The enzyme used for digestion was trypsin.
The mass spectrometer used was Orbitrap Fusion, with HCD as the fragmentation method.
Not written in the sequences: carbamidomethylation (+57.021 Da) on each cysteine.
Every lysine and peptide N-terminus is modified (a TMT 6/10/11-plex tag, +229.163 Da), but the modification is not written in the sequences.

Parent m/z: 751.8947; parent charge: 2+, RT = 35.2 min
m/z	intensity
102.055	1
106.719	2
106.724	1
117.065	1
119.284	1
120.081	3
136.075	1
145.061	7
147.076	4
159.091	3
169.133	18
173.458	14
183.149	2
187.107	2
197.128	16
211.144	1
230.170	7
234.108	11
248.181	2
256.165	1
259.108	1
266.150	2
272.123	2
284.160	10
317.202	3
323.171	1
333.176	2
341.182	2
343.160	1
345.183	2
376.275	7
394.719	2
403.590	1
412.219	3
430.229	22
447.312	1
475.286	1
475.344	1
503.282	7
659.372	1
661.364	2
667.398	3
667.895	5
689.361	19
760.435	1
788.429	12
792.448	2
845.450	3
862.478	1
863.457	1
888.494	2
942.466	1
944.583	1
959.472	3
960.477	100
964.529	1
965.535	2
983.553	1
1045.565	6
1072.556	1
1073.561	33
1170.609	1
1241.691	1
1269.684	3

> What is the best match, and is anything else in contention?
1. SWWVGDIPVSGA (confident)

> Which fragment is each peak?
117.07 is internal SG-CO, 145.06 is internal SG, 147.08 is y2, 159.09 is immonium W, 169.13 is internal PV-CO, 183.15 is internal IP-CO, 187.11 is internal VS, 197.13 is internal PV, 211.14 is internal IP, 230.17 is intact tag, 234.11 is y3, 266.15 is internal PVS-H2O, 272.12 is internal VGD, 284.16 is internal PVS, 317.20 is b1, 333.18 is y4, 341.18 is internal PVSG, 412.22 is y5-H2O, 430.23 is y5, 475.29 is a2, 503.28 is b2, 661.36 is a3, 689.36 is b3, 760.44 is a4, 788.43 is b4, 845.45 is b5, 942.47 is b6-H2O, 960.48 is b6, 1045.57 is a7, 1073.56 is b7, 1170.61 is b8, 1241.69 is a9, 1269.68 is b9

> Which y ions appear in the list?
y2, y3, y4 and y5.

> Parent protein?
Izumo sperm-egg fusion protein 4 (IZUMO4, Q1ZYL8), residues 40 to 51.

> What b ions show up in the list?
b1, b2, b3, b4, b5, b6, b7, b8 and b9.